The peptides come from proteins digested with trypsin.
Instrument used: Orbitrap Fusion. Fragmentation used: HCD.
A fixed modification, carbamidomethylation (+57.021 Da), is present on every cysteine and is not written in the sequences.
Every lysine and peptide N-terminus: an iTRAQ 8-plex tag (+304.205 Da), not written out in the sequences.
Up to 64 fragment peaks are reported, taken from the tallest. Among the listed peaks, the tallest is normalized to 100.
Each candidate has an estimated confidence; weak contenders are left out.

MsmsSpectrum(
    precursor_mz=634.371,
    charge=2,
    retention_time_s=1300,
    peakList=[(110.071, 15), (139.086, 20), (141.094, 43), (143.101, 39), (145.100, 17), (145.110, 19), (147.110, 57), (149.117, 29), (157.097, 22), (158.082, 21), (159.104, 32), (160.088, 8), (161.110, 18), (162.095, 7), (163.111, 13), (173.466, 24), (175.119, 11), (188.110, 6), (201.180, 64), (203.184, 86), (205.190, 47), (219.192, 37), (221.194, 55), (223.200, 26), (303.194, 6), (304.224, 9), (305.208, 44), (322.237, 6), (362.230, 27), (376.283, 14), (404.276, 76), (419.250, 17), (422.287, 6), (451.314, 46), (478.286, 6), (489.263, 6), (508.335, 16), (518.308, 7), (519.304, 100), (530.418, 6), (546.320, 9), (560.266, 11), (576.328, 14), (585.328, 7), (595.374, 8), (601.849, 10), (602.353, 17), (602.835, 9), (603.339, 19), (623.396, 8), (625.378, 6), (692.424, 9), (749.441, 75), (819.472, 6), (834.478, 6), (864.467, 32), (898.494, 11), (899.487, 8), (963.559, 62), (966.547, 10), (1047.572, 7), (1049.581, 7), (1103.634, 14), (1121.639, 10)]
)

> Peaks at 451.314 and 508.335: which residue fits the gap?
The separation is 57.021, consistent with glycine (G) at residue mass 57.021.

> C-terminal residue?
Lysine, symbol K.

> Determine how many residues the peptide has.
7 residues.

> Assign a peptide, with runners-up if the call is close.
VDGPSGK
Probability: 0.99

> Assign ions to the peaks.
y1 451.314; y2 508.335; y3 595.374; y4 692.424; y5 749.441; y6 864.467; b1 404.276; b2 519.304; b3 576.328; a1 376.283; precursor-H2O++ 625.378; tag ion 305.208

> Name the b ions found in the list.
b1, b2 and b3.

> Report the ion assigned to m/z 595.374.
The ion at m/z 595.374 is y3, corresponding to the last 3 residues (SGK), charge 1+.